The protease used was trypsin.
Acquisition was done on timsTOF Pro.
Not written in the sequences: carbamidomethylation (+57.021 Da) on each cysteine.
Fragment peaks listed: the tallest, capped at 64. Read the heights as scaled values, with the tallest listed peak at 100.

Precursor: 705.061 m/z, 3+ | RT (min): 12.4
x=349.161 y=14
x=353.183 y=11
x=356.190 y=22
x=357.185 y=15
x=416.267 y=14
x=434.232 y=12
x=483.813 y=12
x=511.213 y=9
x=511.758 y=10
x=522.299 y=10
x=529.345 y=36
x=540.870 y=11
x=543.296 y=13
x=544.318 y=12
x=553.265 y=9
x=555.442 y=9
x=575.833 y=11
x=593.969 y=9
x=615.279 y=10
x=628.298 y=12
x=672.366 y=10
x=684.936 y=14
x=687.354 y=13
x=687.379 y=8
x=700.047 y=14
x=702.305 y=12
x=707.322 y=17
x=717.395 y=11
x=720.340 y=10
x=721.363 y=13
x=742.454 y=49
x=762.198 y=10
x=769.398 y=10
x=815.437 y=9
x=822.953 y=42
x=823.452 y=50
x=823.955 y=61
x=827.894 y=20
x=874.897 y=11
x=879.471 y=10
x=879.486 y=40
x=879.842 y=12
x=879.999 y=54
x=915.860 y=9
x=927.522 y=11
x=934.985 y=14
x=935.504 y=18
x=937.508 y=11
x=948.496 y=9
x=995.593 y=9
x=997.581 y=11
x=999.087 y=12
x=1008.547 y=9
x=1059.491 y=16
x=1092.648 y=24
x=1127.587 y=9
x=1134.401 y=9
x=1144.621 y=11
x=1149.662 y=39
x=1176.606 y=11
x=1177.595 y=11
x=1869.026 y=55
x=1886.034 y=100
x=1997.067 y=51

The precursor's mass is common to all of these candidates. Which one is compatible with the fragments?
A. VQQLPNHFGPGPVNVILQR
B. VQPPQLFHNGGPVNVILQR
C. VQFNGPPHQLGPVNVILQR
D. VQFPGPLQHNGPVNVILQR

A; VQQLPNHFGPGPVNVILQR. b and y ions matched in the spectrum: 11 for A, 5 for B, 5 for C and 5 for D.

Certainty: 0.99
Marked peaks: 349.16 -> internal-PNH, 356.19 -> b3, 416.27 -> y3, 529.35 -> y4, 717.40 -> y13^2, 742.45 -> y6, 822.95 -> y15^2, 823.45 -> y15^2 M+1, 823.96 -> y15^2 M+2, 879.49 -> y16^2, 995.59 -> y9, 1092.65 -> y10, 1149.66 -> y11, 1869.03 -> y17-NH3, 1886.03 -> y17, 1997.07 -> y18-NH3